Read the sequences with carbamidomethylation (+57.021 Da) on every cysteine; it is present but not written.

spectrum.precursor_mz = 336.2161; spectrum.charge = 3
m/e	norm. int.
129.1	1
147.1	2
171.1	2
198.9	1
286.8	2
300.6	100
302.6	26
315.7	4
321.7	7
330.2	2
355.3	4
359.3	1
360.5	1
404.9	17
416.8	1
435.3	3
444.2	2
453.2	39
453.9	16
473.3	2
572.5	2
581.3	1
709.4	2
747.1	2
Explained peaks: {"y4": 473.3, "y5(2+)": 286.8, "y6": 709.4, "y6(2+)": 355.3, "y7(2+)": 404.9, "y8(2+)": 453.2, "y8(3+)": 302.6, "b4": 435.3, "y8-18(2+)": 444.2, "b6-18(2+)": 315.7}
Proposed peptide: TPVHVNVIK
Probability correct: 99%
PTMs: none
Elemental formula: C46H79N13O12
Calculated mass: 1005.5971 Da
Matched intensity: 43%
Cleavages seen: 5 of 8
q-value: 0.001

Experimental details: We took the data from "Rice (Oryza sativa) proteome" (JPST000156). Organism: Oryza sativa. Shotgun proteogenomics of undifferentiated cultured rice cells to build a proteome database that maps peptides to the rice genome and finds novel gene features. Tryptic digests were analysed unfractionated or after strong cation exchange or isoelectric focusing fractionation. Experimental condition: material: undifferentiated cultured cells; extract: tryptic digest; fraction: SCX fraction 5. enzyme=trypsin. Spectra were acquired on LTQ Orbitrap. The fragment scans are low resolution (about ±0.5 m/z).